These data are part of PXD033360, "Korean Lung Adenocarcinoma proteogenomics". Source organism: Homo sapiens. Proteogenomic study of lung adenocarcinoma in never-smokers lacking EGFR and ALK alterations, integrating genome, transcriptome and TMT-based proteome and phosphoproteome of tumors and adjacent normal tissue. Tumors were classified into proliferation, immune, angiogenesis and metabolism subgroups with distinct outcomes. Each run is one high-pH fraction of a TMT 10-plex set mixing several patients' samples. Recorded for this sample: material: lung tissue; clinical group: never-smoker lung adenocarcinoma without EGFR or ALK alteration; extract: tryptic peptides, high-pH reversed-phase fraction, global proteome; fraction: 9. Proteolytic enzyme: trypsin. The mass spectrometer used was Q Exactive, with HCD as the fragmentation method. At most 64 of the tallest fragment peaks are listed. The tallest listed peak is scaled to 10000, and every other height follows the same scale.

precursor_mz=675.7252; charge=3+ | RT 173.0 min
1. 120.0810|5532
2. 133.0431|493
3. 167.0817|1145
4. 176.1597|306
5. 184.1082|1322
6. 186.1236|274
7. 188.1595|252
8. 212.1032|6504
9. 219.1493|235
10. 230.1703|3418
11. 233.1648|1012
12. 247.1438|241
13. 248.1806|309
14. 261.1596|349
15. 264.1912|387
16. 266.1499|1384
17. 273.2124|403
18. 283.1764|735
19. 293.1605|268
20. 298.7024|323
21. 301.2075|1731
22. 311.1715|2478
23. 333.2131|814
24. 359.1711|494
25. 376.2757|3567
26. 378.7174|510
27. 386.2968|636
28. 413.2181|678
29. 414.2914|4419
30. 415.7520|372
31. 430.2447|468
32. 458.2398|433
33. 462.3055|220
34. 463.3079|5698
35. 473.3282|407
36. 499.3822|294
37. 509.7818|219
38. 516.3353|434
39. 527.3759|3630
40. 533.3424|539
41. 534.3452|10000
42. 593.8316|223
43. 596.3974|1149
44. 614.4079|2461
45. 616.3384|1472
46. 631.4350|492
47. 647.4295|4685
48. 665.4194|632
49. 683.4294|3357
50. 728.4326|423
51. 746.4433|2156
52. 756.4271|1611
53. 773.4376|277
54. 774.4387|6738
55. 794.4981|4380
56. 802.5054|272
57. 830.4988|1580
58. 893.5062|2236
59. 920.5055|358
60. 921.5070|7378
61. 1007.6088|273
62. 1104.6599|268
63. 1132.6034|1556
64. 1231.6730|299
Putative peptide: [+229.1629]-AIISC[+57.0215]FPNVFIASK[+229.1629] [99%]
Mods: a TMT 6/10/11-plex tag on the N-terminus, carbamidomethylation on C5 and a TMT 6/10/11-plex tag on K14 | Chemical formula: C89[13C]8H155N19[15N]2O23S | Intensity explained: 83% | Protein: Beta-1,3-galactosyl-O-glycosyl-glycoprotein beta-1,6-N-acetylglucosaminyltransferase 3 (GCNT3, O95395) | Protein positions: 178-191 | Protein's organism: Homo sapiens | Precursor neutral mass: 2024.154 Da
Matched peaks:
mz,ion
120.0810,F immonium
133.0431,C(cam) immonium
184.1082,internal PN-CO
212.1032,internal PN
219.1493,internal VF-CO
230.1703,cleaved tag
233.1648,internal FI-CO
247.1438,internal VF
261.1596,internal FI
273.2124,a1+
301.2075,b1+
311.1715,internal PNV
359.1711,internal FPN
376.2757,y1+
386.2968,a2+
414.2914,b2+
458.2398,internal FPNV
463.3079,y2+
499.3822,a3+
516.3353,y3-H2O+
527.3759,b3+
534.3452,y3+
596.3974,b4-H2O+
614.4079,b4+
647.4295,y4+
746.4433,a5+
756.4271,b5-H2O+
774.4387,b5+
794.4981,y5+
893.5062,a6+
921.5070,b6+
1007.6088,y7+
1104.6599,y8+
1132.6034,b8+
1231.6730,b9+